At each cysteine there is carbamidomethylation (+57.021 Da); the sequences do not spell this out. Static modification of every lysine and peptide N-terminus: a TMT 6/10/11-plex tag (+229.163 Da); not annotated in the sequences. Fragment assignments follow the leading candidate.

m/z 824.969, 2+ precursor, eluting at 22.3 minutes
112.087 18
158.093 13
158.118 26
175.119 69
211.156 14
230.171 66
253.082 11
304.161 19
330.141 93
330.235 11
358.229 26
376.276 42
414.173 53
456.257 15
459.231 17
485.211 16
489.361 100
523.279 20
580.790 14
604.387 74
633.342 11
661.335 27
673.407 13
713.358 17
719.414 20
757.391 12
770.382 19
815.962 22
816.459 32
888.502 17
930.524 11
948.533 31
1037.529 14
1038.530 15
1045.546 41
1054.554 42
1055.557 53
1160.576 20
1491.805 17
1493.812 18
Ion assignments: imm. R-NH3 (112.087); tag ion (230.171); a1 (330.235); b1 (358.229); y1 (376.276); y2 (489.361); b7++ (523.279); b8++ (580.790); y3 (604.387); a4 (633.342); b4 (661.335); y4 (719.414); b5-NH3 (757.391); p-H2O++ (815.962); p-NH3++ (816.459); b6 (930.524); b7 (1045.546); b8 (1160.576)
Putative peptide: QSSEIRDDIK (confidence 0.99)
Matched intensity: 48%
Cleavages seen: 6 of 9
Protein match: Nebulin (Neb, A0A571BF58)
Taxon: Mus musculus
Neutral mass: 1647.923 Da
Residues the ladder does not order: S2-E4, I5-R6

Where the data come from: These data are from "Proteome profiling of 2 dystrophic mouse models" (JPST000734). The specimen is from Mus musculus. Conditions of this sample: strain: C57BL/6 background; material: tibialis anterior muscle; health: mixed: healthy and Duchenne muscular dystrophy models; time: 80 weeks of age; multiplexed genotypes: wild type, mdx, mdx52 (3 mice each); fraction: IEF fraction 43. Digested with trypsin. How were the spectra acquired? On Q Exactive, using HCD.